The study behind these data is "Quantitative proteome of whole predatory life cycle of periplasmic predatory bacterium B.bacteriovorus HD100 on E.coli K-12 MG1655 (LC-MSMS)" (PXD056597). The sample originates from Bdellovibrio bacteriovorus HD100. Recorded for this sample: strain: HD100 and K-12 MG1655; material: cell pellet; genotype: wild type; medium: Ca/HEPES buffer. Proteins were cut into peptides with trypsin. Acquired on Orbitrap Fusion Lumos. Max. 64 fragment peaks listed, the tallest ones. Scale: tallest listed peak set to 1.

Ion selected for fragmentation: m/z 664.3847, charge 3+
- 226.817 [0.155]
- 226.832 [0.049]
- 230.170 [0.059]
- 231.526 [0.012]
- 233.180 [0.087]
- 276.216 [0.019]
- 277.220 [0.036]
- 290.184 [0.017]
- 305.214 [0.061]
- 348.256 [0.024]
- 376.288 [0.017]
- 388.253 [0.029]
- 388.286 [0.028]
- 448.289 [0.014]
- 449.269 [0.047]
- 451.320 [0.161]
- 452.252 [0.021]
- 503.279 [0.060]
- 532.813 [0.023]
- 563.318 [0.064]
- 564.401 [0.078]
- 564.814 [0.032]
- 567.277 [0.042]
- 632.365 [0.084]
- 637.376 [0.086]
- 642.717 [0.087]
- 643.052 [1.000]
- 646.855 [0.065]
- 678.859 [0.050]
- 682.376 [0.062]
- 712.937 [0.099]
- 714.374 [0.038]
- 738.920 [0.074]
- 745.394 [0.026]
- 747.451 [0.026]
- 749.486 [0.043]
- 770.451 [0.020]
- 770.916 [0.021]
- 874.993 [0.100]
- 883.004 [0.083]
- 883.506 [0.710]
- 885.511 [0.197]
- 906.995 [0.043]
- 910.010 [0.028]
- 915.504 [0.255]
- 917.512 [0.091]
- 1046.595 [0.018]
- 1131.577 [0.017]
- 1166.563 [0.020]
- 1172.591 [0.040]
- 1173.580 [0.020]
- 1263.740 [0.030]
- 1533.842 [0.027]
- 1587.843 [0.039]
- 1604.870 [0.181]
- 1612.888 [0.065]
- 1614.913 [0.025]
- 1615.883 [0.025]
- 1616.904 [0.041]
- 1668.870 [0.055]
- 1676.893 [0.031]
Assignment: [TMTpro]-M[Oxidation]DK[TMTpro]ENNALK[TMTpro], probability 90%
Mods: a TMTpro tag on the N-terminus, oxidation on M1, a TMTpro tag on K3 and a TMTpro tag on K9 | Molecular formula: C67[13C]21H150N16[15N]6O26S | Precursor error: -0.8 ppm | Bonds covered: 7 of 8 | Protein's organism: Bdellovibrio bacteriovorus | Order not shown by the fragments: K3-E4
Fragment ions: 643.052 = p-CH4SO³⁺, 451.320 = y1, 712.937 = y7²⁺, 564.401 = y2, 305.214 = cleaved tag, 503.279 = b2-CH4SO, 678.859 = b6²⁺, 749.486 = y4, 567.277 = b2, 714.374 = b7²⁺, 564.814 = b4²⁺, 770.916 = b8²⁺, 452.252 = b1, 770.451 = y8²⁺